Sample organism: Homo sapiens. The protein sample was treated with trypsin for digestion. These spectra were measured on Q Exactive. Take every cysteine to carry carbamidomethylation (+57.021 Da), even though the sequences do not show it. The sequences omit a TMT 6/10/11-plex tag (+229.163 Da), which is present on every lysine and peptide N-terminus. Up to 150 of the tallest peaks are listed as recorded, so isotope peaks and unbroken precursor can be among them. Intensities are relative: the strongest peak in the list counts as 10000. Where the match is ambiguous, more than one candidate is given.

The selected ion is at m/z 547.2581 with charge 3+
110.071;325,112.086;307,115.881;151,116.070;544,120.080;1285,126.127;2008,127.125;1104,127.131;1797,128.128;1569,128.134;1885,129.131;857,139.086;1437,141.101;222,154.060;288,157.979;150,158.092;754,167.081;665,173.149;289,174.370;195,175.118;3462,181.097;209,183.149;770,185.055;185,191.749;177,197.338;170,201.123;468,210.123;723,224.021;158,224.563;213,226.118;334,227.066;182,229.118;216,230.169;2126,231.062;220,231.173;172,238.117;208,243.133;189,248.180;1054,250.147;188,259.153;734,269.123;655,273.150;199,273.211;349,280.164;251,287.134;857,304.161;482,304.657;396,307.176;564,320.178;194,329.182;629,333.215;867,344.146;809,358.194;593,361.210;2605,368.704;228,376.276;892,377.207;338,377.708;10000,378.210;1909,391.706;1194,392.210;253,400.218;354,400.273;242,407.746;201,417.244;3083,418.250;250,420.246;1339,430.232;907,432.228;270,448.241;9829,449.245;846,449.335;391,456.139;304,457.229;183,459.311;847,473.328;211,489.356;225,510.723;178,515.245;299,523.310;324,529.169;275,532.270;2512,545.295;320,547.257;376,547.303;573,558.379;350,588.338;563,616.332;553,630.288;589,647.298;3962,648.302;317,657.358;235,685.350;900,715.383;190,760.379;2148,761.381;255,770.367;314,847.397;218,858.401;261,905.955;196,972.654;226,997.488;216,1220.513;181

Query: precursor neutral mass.
1638.752 Da = 3 × (m/z − 1.00728).

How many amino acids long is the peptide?
12 residues.

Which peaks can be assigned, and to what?
175.118 (y1), 304.161 (y2), 417.244 (y3), 532.270 (y4), 647.298 (y5), 760.379 (y6), 361.210 (b1), 448.241 (b2), 545.295 (b3), 616.332 (b4), 158.092 (y1-17), 287.134 (y2-17), 400.218 (y3-17), 515.245 (y4-17), 997.488 (y9-98), 430.232 (b2-18), 685.350 (b5-98), 333.215 (a1), 420.246 (a2), 588.338 (a4), 547.257 (precursor(3+)), 201.123 (ID-28 internal), 229.118 (ID internal), 231.062 (DD internal), 243.133 (IE internal), 344.146 (IDD internal), 457.229 (IDDI internal), 112.086 (imm(R-17)), 230.169 (tag ion), 126.127 (reporter), 127.125 (reporter), 127.131 (reporter), 128.128 (reporter), 128.134 (reporter), 129.131 (reporter), 231.173 (tag ion isotope), 418.250 (y3 isotope), 449.245 (b2 isotope), 648.302 (y5 isotope), 761.381 (y6 isotope)

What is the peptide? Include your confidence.
MSPAS[+79.9663]PIDDIER (prob. 99%)